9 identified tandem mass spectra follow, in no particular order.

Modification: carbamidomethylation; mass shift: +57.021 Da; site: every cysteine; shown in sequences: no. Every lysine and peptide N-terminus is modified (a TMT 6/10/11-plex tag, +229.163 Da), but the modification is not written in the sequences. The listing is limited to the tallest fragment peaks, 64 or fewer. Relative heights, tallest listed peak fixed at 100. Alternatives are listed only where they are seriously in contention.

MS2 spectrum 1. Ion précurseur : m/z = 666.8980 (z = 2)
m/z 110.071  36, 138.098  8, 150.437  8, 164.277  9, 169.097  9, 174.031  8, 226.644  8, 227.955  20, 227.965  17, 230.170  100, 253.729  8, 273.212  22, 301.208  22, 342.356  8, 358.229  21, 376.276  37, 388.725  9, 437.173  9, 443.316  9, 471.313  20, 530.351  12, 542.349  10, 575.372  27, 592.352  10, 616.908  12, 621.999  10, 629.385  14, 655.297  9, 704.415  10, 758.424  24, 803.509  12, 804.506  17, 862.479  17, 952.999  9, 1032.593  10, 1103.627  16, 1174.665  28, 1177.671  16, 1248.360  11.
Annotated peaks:
376.276	y1 +K
575.372	y3 +AQ
704.415	y4 +E
862.479	y6 +AS
1032.593	y8 +GI
301.208	b1 +A
358.229	b2 +G
471.313	b3 +I
542.349	b4 +A
629.385	b5 +S
758.424	b6 +E
273.212	a1
443.316	a3
230.170	tag ion
Ranked matches:
1) AGIASEAQK (99%)
PTMs: only the fixed ones
Chemical formula: C52[13C]8H103N13[15N]2O18
Protein's organism: Drosophila melanogaster

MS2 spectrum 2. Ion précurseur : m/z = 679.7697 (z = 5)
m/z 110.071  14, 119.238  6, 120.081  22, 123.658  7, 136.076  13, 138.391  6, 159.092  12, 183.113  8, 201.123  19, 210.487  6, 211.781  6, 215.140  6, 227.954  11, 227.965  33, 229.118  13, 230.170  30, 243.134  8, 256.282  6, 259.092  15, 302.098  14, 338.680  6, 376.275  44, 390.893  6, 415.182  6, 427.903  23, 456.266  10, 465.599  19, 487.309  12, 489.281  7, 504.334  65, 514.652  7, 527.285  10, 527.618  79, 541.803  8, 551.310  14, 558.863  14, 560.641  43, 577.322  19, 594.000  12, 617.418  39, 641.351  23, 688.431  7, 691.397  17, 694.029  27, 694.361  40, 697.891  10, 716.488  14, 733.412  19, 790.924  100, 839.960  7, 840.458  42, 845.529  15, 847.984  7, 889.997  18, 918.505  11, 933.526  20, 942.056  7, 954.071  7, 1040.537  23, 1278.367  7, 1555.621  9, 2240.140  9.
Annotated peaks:
376.275	y1 +K
504.334	y2 +Q
617.418	y3 +L
716.488	y4 +V
845.529	y5 +E
541.803	b5++
577.322	b6++ +A
641.351	b7++ +Q
427.903	b7+++
697.891	b8++ +I
465.599	b8+++
733.412	b9++ +A
489.281	b9+++
790.924	b10++ +D
527.618	b10+++
840.458	b11++ +V
560.641	b11+++
889.997	b12++ +V
918.505	b13++ +G
1040.537	b15++ +ED
694.029	b15+++
487.309	y2-NH3
201.123	int. DL-CO
215.140	int. LE-CO
229.118	int. DL
243.134	int. LE
259.092	int. EE
302.098	int. GED
415.182	int. GEDL
110.071	immonium H
230.170	tag ion
694.361	b15+++ iso1
Ranked matches:
1) DKENHAQIADVVGEDLEEVEVLQK (99%)
PTMs: only the fixed ones
Chemical formula: C139[13C]12H247N34[15N]3O50
Protein's organism: Drosophila melanogaster

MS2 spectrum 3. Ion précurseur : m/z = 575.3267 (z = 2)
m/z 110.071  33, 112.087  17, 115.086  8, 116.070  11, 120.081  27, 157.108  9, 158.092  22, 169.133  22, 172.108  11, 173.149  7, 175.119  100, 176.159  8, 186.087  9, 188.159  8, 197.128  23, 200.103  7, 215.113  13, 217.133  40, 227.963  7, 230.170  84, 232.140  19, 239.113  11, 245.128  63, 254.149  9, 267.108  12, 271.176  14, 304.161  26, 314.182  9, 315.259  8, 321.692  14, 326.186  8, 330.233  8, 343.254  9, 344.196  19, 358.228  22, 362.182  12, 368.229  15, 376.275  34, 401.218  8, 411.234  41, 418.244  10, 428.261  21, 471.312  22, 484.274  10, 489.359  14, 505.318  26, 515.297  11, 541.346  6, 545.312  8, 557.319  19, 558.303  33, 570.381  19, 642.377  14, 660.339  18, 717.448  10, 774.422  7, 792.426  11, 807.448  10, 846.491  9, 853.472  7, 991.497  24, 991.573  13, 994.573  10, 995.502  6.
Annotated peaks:
175.119	y1 +R
304.161	y2 +E
792.426	y6
358.228	b1 +Q
471.312	b2 +I
570.381	b3 +V
717.448	b4 +F
846.491	b5 +E
157.108	y1-H2O
158.092	y1-NH3
330.233	a1
112.087	immonium R-NH3
120.081	immonium F
230.170	tag ion
Ranked matches:
1) QIVFEER (99%)
PTMs: only the fixed ones
Chemical formula: C49[13C]4H85N12[15N]O15

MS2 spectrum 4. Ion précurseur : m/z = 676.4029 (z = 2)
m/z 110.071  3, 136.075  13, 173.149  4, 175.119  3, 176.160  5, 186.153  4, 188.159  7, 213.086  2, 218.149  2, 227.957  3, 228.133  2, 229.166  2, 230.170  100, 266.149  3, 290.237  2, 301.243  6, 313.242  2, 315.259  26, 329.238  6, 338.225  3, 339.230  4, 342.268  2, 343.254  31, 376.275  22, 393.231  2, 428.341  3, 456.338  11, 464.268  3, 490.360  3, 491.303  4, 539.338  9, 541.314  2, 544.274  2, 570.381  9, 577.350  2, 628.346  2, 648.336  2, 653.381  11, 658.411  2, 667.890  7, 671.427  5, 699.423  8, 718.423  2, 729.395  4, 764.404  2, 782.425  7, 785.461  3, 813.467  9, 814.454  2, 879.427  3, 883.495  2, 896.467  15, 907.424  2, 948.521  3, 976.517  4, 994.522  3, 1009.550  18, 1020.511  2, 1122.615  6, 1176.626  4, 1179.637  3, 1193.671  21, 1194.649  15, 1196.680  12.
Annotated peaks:
376.275	y1 +K
539.338	y2 +Y
653.381	y3 +N
782.425	y4 +E
896.467	y5 +N
1009.550	y6 +I
343.254	b1 +I
456.338	b2 +I
570.381	b3 +N
699.423	b4 +E
813.467	b5 +N
315.259	a1
428.341	a2
671.427	a4
667.890	precursor-NH3++
228.133	int. IN
136.075	immonium Y
230.170	tag ion
Ranked matches:
1) IINENYK (99%)
PTMs: only the fixed ones
Chemical formula: C56[13C]8H104N12[15N]2O17

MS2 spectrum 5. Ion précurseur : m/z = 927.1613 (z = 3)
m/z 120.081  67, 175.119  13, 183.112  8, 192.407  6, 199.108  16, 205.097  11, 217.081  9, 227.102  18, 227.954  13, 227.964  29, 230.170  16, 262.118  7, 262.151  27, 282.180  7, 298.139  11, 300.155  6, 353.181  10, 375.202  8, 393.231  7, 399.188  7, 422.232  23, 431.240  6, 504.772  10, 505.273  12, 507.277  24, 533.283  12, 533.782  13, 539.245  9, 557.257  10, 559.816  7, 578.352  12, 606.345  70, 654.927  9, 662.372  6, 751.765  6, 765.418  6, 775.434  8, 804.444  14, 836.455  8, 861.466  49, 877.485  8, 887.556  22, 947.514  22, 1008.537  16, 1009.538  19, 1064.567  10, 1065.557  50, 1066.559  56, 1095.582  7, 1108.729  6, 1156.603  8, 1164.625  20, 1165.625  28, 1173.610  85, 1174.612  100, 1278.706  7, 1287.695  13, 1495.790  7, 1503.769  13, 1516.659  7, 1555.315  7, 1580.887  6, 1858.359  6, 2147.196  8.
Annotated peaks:
175.119	y1 +R
262.151	y2 +S
775.434	y7
947.514	y9 +AT
1173.610	y11 +PE
393.231	b1 +Y
507.277	b2 +N
606.345	b3 +V
804.444	b5 +PT
861.466	b6 +G
1008.537	b7 +F
1065.557	b8 +G
1164.625	b9 +V
578.352	a3
199.108	int. PT
205.097	int. GF
217.081	int. SE
227.102	int. PE
262.118	int. GFG
298.139	int. PEA
399.188	int. PEAT
557.257	int. PEATSA
120.081	immonium F
230.170	tag ion
1009.538	b7 iso1
1066.559	b8 iso1
1165.625	b9 iso1
1174.612	y11 iso1
Ranked matches:
1) YNVPTGFGVLSEIPEATSAILESR (99%)
PTMs: only the fixed ones
Chemical formula: C122[13C]4H200N29[15N]O40
Protein's organism: Drosophila melanogaster

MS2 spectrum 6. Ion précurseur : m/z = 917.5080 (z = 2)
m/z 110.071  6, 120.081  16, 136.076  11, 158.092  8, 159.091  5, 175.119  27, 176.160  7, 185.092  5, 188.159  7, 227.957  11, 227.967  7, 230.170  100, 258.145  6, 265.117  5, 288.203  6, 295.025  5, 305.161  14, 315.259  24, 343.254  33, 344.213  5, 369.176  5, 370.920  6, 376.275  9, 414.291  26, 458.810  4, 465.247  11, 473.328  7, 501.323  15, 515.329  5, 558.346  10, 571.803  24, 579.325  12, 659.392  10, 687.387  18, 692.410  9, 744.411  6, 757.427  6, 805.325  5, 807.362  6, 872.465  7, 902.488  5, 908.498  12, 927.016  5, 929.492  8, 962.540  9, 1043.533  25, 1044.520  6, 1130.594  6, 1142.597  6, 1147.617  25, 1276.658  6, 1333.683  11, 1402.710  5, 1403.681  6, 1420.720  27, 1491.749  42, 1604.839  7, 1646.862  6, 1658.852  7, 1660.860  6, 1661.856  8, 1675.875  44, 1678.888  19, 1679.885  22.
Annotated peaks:
175.119	y1 +R
579.325	y5
692.410	y6 +L
962.540	y9 +GNV
1147.617	y11 +GQ
1276.658	y12 +E
1333.683	y13 +G
1420.720	y14 +S
1491.749	y15 +A
343.254	b1 +L
414.291	b2 +A
501.323	b3 +S
558.346	b4 +G
687.387	b5 +E
744.411	b6 +G
872.465	b7 +Q
929.492	b8 +G
1043.533	b9 +N
1142.597	b10 +V
158.092	y1-NH3
305.161	y2-NH3
1130.594	y11-NH3
1402.710	y14-H2O
1403.681	y14-NH3
315.259	a1
473.328	a3
659.392	a5
908.498	precursor-H2O++
258.145	int. LGS
120.081	immonium F
230.170	tag ion
Ranked matches:
1) LASGEGQGNVLGSIFR (99%)
PTMs: only the fixed ones
Chemical formula: C77[13C]4H133N22[15N]O25
Protein's organism: Drosophila melanogaster

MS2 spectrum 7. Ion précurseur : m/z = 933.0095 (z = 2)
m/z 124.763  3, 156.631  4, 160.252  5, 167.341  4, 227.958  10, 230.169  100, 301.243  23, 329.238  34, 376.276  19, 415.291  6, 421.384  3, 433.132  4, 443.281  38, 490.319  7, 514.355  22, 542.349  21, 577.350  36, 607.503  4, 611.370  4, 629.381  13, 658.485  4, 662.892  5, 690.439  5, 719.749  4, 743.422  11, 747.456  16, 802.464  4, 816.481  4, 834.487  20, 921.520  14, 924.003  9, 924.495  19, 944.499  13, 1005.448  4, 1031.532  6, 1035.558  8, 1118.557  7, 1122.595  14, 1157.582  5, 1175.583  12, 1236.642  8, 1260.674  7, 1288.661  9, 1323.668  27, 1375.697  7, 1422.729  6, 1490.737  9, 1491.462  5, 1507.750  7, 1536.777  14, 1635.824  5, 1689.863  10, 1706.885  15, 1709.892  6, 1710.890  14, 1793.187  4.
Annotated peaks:
376.276	y1 +K
490.319	y2 +N
577.350	y3 +S
690.439	y4 +I
747.456	y5 +G
834.487	y6 +S
921.520	y7 +S
1035.558	y8 +N
1122.595	y9 +S
1236.642	y10 +N
1323.668	y11 +S
1422.729	y12 +V
1536.777	y13 +N
329.238	b1 +V
443.281	b2 +N
542.349	b3 +V
629.381	b4 +S
743.422	b5 +N
944.499	b7 +SN
1031.532	b8 +S
1118.557	b9 +S
1175.583	b10 +G
1288.661	b11 +I
1375.697	b12 +S
816.481	y6-H2O
611.370	b4-H2O
1157.582	b10-H2O
301.243	a1
415.291	a2
514.355	a3
1260.674	a11
924.003	precursor-H2O++
924.495	precursor-NH3++
230.169	tag ion
Ranked matches:
1) VNVSNSNSSGISNK (99%)
PTMs: only the fixed ones
Chemical formula: C71[13C]8H135N21[15N]2O28
Protein's organism: Drosophila melanogaster

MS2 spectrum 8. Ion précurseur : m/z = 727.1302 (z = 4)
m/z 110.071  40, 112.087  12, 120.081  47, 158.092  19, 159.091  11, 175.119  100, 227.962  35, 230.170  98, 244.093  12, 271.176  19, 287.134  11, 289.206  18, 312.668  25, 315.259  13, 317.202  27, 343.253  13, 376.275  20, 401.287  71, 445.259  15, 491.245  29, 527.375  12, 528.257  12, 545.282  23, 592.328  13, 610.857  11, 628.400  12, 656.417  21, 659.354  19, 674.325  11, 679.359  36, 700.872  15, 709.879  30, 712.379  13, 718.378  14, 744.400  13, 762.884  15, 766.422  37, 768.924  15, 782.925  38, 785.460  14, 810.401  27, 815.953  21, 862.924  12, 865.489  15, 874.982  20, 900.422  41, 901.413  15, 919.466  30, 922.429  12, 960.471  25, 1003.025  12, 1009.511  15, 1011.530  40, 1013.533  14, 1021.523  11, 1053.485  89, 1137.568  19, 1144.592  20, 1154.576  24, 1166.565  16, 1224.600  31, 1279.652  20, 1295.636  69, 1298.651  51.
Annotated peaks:
175.119	y1 +R
545.282	y4 +PSW
674.325	y5 +E
900.422	y7 +PE
659.354	b8++
709.879	b9++ +T
766.422	b10++ +L
815.953	b11++ +V
865.489	b12++ +V
158.092	y1-NH3
528.257	y4-NH3
712.379	b5-H2O
700.872	b9-H2O++
112.087	immonium R-NH3
120.081	immonium F
159.091	immonium W
230.170	tag ion
Ranked matches:
1) VGESQDKDTLVVEFPEEPSWR (90%)
PTMs: only the fixed ones
Chemical formula: C124[13C]8H203N29[15N]2O42

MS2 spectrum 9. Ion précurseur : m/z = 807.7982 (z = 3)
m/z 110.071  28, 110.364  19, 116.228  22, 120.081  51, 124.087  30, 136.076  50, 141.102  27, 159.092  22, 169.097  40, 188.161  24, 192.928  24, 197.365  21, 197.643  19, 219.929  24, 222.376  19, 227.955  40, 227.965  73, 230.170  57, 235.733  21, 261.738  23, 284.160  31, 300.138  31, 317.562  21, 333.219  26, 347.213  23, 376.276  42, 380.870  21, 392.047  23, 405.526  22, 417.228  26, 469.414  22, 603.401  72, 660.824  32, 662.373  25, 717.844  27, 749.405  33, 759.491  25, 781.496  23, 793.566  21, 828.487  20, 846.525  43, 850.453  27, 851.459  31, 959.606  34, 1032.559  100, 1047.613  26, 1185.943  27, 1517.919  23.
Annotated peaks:
376.276	y1 +K
603.401	y3 +NL
759.491	y5 +GV
846.525	y6 +S
959.606	y7 +L
662.373	b4
749.405	b5 +S
850.453	b6 +T
828.487	y14-NH3++
1032.559	b8-H2O
300.138	int. PAM
230.170	tag ion
Ranked matches:
1) SITMSTISLPAMLSGVNLK (90%)
PTMs: only the fixed ones
Chemical formula: C101[13C]8H191N23[15N]2O31S2
Protein's organism: Drosophila melanogaster

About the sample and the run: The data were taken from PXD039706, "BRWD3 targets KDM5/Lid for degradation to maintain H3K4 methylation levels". Sampled organism(s): Drosophila melanogaster. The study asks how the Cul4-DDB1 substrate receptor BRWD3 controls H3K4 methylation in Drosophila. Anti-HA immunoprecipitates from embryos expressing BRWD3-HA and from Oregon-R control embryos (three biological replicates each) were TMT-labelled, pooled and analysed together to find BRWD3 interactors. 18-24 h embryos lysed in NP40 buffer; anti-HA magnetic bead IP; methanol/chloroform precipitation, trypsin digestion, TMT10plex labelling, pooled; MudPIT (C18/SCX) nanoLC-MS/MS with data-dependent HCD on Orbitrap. The peptides result from digestion with trypsin. The instrument in this experiment was Orbitrap Fusion; ions were fragmented by HCD.